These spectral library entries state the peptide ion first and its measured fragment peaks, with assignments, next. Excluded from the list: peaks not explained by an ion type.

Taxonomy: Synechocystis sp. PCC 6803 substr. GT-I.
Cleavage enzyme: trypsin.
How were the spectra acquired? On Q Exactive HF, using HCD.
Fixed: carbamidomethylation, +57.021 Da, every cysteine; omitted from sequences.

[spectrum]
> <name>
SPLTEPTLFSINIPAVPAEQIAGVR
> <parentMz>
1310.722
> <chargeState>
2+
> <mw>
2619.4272
294.181 ... 5% [PLT-H2O internal]
298.176 ... 4% [b3+]
312.191 ... 3% [PLT internal]
331.209 ... 3% [y3+]
381.213 ... 6% [b4-H2O+]
399.224 ... 6% [b4+]
402.246 ... 3% [y4+]
441.233 ... 3% [PLTE internal]
459.261 ... 3% [PTLF internal]
500.272 ... 2% [a5+]
510.256 ... 12% [b5-H2O+]
528.266 ... 10% [b5+]
546.293 ... 2% [PTLFS internal]
643.389 ... 4% [y6+]
726.365 ... 2% [b7+]
821.441 ... 5% [b8-H2O+]
839.450 ... 6% [b8+]
940.521 ... 41% [y9+]
968.509 ... 4% [b9-H2O+]
986.519 ... 7% [b9+]
1039.589 ... 4% [y10+]
1055.542 ... 3% [b10-H2O+]
1073.553 ... 3% [b10+]
1110.625 ... 3% [y11+]
1168.625 ... 4% [b11-H2O+]
1186.637 ... 3% [b11+]
1207.680 ... 100% [y12+]
1300.682 ... 5% [b12+]
1320.764 ... 10% [y13+]
1395.751 ... 3% [b13-H2O+]
1396.755 ... 4% [b13-H2O+ 13C]
1413.764 ... 9% [b13+]
1434.807 ... 27% [y14+]
1547.892 ... 10% [y15+]
1634.924 ... 23% [y16+]
1680.922 ... 3% [b16+]
1781.992 ... 20% [y17+]
1996.125 ... 2% [y19+]
2093.181 ... 23% [y20+]
2222.217 ... 2% [y21+]
Reliability: near certain, 99%

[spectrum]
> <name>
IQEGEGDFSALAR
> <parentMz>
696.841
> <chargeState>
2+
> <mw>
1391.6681
101.071 ... 5% [imm Q]
102.055 ... 3% [imm E]
175.119 ... 12% [y1+]
187.071 ... 10% [EG internal]
214.155 ... 7% [a2+]
225.123 ... 27% [b2-NH3+]
230.113 ... 5% [QE-CO internal]
240.098 ... 4% [QE-H2O internal]
242.150 ... 71% [b2+]
246.156 ... 9% [y2+]
258.108 ... 13% [QE internal]
315.130 ... 3% [QEG internal]
359.240 ... 6% [y3+]
371.192 ... 12% [b3+]
430.277 ... 8% [y4+]
517.309 ... 14% [y5+]
631.294 ... 27% [y12-H2O++]
640.299 ... 3% [y12++]
664.377 ... 30% [y6+]
779.404 ... 9% [y7+]
836.426 ... 44% [y8+]
965.468 ... 11% [y9+]
1022.490 ... 54% [y10+]
1133.522 ... 13% [y11-H2O+]
1151.532 ... 100% [y11+]
1262.564 ... 12% [y12-NH3+]
1279.591 ... 3% [y12+]
Reliability: near certain, 99%

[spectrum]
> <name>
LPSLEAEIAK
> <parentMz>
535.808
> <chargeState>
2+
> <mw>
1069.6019
84.045 ... 5% [imm E-H2O]
84.081 ... 5% [imm K-NH3]
86.097 ... 100% [imm L/I]
129.102 ... 10% [y1-H2O+]
130.086 ... 6% [y1-NH3+]
147.113 ... 16% [y1+]
157.097 ... 8% [PS-CO internal]
157.134 ... 5% [IA-CO internal]
167.082 ... 3% [PS-H2O internal]
183.149 ... 21% [a2+]
185.092 ... 15% [PS internal]
185.128 ... 3% [IA internal]
200.140 ... 3% [y2-H2O+]
201.124 ... 4% [y2-NH3+]
211.144 ... 16% [b2+]
218.150 ... 9% [y2+]
280.166 ... 5% [b3-H2O+]
298.176 ... 6% [b3+]
331.234 ... 5% [y3+]
427.218 ... 4% [PSLE internal]
460.277 ... 3% [y4+]
470.262 ... 4% [y9-H2O++]
479.267 ... 94% [y9++]
531.314 ... 9% [y5+]
627.299 ... 5% [PSLEAE internal]
643.330 ... 3% [y6-NH3+]
660.357 ... 15% [y6+]
740.384 ... 5% [b7+]
773.441 ... 18% [y7+]
860.473 ... 45% [y8+]
957.526 ... 12% [y9+]
Reliability: near certain, 99%

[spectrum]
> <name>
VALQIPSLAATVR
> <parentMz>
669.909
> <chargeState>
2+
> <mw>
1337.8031
101.071 ... 3% [imm Q]
143.118 ... 3% [a2+]
157.134 ... 3% [AL-CO internal]
171.113 ... 12% [b2+]
175.119 ... 4% [y1+]
185.129 ... 3% [AL internal]
214.155 ... 5% [LQ-CO internal]
242.150 ... 24% [LQ internal]
284.197 ... 10% [b3+]
313.187 ... 10% [ALQ internal]
355.235 ... 3% [LQI internal]
384.261 ... 2% [a4+]
394.244 ... 1% [b4-H2O+]
395.229 ... 4% [b4-NH3+]
407.743 ... 5% [y8++]
412.256 ... 18% [b4+]
426.272 ... 5% [ALQI internal]
497.346 ... 3% [a5+]
517.309 ... 3% [y5+]
525.341 ... 4% [b5+]
717.427 ... 3% [y7+]
796.468 ... 1% [y8-H2O+]
814.479 ... 100% [y8+]
927.563 ... 17% [y9+]
1038.593 ... 2% [y10-NH3+]
1055.621 ... 8% [y10+]
1168.707 ... 2% [y11+]
Reliability: near certain, 99%

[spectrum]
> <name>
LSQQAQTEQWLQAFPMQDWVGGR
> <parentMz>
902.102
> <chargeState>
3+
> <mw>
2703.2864
200.103 ... 4% [QA internal]
242.150 ... 5% [LQ internal]
257.125 ... 2% [QQ internal]
289.162 ... 7% [y3+]
311.170 ... 2% [b3-H2O+]
313.187 ... 3% [LQA internal]
328.162 ... 2% [QQA internal]
344.157 ... 2% [SQQ internal]
347.173 ... 2% [QAF internal]
357.159 ... 3% [PMQ internal]
359.155 ... 3% [QTE internal]
388.230 ... 3% [y4+]
428.229 ... 3% [QWL internal]
457.241 ... 4% [b4+]
472.186 ... 3% [PMQD internal]
523.248 ... 17% [y9++]
528.278 ... 7% [b5+]
545.236 ... 2% [TEQW internal]
574.309 ... 13% [y5+]
596.782 ... 5% [y10++]
638.327 ... 2% [b6-H2O+]
639.310 ... 2% [b6-NH3+]
656.336 ... 8% [b6+]
689.337 ... 5% [y6+]
757.385 ... 5% [b7+]
817.395 ... 7% [y7+]
868.418 ... 2% [b8-H2O+]
886.430 ... 3% [b8+]
948.436 ... 6% [y8+]
996.472 ... 3% [b9-H2O+]
997.461 ... 3% [b9-NH3+]
1014.485 ... 13% [b9+]
1028.462 ... 3% [y9-NH3+]
1045.489 ... 100% [y9+]
1182.555 ... 2% [b10-H2O+]
1183.541 ... 3% [b10-NH3+]
1192.557 ... 23% [y10+]
1200.565 ... 11% [b10+]
1263.595 ... 17% [y11+]
1296.622 ... 2% [b11-NH3+]
1313.647 ... 4% [b11+]
1374.624 ... 5% [y12-NH3+]
1391.653 ... 13% [y12+]
1504.737 ... 3% [y13+]
1512.741 ... 2% [b13+]
Reliability: near certain, 99%